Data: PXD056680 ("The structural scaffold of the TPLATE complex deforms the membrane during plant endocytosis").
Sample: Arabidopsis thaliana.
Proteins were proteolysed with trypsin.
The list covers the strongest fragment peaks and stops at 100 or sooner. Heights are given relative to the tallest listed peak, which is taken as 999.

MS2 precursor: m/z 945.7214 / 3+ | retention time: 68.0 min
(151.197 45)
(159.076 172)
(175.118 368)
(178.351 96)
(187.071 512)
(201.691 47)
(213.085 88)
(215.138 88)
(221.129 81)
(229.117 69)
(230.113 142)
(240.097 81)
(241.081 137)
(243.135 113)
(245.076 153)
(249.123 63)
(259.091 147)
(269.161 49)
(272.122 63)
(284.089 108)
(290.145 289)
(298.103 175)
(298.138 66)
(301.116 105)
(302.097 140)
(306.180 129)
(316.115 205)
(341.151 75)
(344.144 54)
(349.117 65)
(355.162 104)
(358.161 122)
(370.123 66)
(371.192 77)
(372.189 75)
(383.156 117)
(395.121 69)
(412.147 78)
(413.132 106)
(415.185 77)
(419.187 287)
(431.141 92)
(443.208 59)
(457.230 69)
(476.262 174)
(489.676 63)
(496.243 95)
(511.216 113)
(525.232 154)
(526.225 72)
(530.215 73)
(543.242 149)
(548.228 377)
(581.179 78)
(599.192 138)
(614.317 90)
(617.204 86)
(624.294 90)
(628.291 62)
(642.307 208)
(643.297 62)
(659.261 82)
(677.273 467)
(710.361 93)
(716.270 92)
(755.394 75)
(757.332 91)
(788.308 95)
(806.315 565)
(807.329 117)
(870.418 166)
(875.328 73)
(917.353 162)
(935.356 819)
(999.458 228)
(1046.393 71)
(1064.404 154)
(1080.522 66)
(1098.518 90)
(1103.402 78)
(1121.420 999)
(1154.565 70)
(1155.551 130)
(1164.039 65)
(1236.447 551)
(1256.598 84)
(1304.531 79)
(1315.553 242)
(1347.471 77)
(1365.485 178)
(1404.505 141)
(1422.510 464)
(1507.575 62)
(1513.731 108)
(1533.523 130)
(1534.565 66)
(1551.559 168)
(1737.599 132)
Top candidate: LEQGDVLDEVGEEGEDGEEEEEEDR - 99%
Calculated mass: 2834.1374 Da | Share of listed intensity explained: 72% | Bonds covered: 22 of 24 | Measured neutral mass: 2834.142 Da
Peaks accounted for: 175.118 [y1]; 290.145 [y2]; 419.187 [y3]; 548.228 [y4]; 677.273 [y5]; 806.315 [y6]; 935.356 [y7]; 1064.404 [y8]; 1121.420 [y9]; 1236.447 [y10]; 1365.485 [y11]; 1422.510 [y12]; 1551.559 [y13]; 1737.599 [y15]; 243.135 [b2]; 371.192 [b3]; 543.242 [b5]; 642.307 [b6]; 755.394 [b7]; 870.418 [b8]; 999.458 [b9]; 1098.518 [b10]; 1155.551 [b11]; 530.215 [y4-H2O]; 659.261 [y5-H2O]; 788.308 [y6-H2O]; 917.353 [y7-H2O]; 1046.393 [y8-H2O]; 1103.402 [y9-H2O]; 1347.471 [y11-H2O]; 1404.505 [y12-H2O]; 525.232 [b5-H2O]; 624.294 [b6-H2O]; 1080.522 [b10-H2O]; 215.138 [a2]; 614.317 [a6]; 159.076 [int GE-CO]; 187.071 [int GE]; 229.117 [int LD]; 241.081 [int EE-H2O]; 245.076 [int DE]; 259.091 [int EE]; 272.122 [int GDV]; 284.089 [int GED-H2O]; 298.103 [int GEE-H2O]; 301.116 [int QGD]; 302.097 [int GED]; 316.115 [int GEE]; 344.144 [int DEV]; 358.161 [int LDE]; 431.141 [int EGED]; 457.230 [int VLDE]